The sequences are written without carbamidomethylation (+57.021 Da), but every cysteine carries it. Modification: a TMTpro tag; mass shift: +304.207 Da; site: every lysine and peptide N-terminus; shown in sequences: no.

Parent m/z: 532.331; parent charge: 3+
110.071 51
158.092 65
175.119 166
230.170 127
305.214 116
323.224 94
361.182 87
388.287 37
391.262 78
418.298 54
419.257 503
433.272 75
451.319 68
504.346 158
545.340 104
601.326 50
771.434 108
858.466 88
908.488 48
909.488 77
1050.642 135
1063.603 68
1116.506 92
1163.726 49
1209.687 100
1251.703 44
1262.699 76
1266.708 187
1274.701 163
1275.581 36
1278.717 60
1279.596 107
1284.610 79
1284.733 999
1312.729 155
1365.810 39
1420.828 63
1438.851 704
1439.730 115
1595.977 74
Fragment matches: 175.119 (y1 +R), 545.340 (y5), 771.434 (y7 +PE), 858.466 (y8 +S), 1050.642 (b4), 1163.726 (b5 +I), 158.092 (y1-NH3), 305.214 (tag ion)
Peptide: KSPEIISGR
Assignment confidence: 0.90
PTMs: only the fixed ones
Neutral mass: 1593.971 Da

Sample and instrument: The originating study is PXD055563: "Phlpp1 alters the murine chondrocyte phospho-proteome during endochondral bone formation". Source organism: Mus musculus. Sample conditions: material: chondrocytes; extract: total protein (unenriched); fraction: 11. Cleaved with trypsin. Instrument of acquisition: Orbitrap Fusion Lumos.